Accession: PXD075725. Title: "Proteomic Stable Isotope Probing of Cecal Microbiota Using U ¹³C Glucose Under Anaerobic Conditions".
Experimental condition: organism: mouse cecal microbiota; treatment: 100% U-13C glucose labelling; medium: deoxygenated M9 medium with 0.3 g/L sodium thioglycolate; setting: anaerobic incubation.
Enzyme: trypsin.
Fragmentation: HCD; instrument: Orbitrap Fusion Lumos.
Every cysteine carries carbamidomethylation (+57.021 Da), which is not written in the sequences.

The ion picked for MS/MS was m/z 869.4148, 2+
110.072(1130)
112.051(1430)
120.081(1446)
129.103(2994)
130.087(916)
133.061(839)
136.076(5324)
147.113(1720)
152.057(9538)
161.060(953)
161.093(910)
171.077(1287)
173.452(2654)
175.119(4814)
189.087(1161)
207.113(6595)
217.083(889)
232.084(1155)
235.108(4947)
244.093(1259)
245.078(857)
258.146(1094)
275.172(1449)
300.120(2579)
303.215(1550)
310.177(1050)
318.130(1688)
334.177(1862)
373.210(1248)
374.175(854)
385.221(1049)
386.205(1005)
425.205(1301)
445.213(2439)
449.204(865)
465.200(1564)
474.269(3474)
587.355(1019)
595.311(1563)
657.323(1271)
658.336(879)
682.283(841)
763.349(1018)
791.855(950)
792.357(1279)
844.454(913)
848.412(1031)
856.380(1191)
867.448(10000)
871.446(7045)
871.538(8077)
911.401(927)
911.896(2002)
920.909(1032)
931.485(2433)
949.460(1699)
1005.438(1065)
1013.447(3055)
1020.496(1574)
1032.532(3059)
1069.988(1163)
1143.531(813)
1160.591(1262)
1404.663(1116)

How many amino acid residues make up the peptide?
15 residues in total.

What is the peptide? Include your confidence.
AYVDEQTSEQIAQQK 99%

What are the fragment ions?
a2 (207.113) | imm(Y) (136.076) | b2 (235.108) | y4 (474.269) | y9 (1032.532) | y1-H2O (129.103) | internal TSE-H2O (300.120) | y8 (931.485) | b3 (334.177) | y1 (147.113) | internal TSE (318.130) | y2 (275.172) | y10 (1160.591) | y12 (1404.663) | y2-NH3 (258.146) | y3-H2O (385.221) | y5 (587.355) | y3-NH3 (386.205) | y1-NH3 (130.087) | y7 (844.454) | b4 (449.204)

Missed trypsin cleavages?
No missed sites.

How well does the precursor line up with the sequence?
Taking 869.4181 as the calculated m/z, the error equals -3.8 ppm.

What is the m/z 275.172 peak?
m/z 275.172 is y2: the last 2 residues (QK), charge 1+.

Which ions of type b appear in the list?
b2, b3 and b4.